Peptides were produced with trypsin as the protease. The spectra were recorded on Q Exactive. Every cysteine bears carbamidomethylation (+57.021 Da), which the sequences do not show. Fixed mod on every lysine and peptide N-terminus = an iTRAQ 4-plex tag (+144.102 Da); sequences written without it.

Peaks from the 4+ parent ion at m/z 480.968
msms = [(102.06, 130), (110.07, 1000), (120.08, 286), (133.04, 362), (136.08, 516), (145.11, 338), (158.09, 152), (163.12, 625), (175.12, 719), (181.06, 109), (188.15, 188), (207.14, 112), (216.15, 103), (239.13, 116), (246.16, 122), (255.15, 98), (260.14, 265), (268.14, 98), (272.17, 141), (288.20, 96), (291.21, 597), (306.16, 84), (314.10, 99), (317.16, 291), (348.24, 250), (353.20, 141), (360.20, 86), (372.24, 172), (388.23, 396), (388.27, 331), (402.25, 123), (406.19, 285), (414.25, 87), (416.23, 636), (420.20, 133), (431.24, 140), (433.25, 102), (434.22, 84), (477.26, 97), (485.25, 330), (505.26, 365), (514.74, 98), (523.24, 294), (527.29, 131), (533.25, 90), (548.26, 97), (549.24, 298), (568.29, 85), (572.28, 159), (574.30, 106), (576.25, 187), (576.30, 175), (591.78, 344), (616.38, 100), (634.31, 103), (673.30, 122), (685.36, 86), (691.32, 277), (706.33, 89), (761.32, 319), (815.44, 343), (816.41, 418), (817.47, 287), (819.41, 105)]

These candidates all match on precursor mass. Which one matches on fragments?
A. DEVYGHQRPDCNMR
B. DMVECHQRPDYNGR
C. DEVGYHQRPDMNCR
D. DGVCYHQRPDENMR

Answer: D

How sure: 0.99
Peak labels:
immonium H 110.07
y1 175.12
b3 416.23
immonium Y 136.08
a3 388.23
immonium C(cam) 133.04
y9^2+ 591.78
tag ion 145.11
y6 761.32
y4 549.24
y8^2+ 523.24
b2 317.16
b1 260.14
y1-17 158.09
y3 420.20
immonium E 102.06
y10^2+ 673.30
y8-17^2+ 514.74
y2 306.16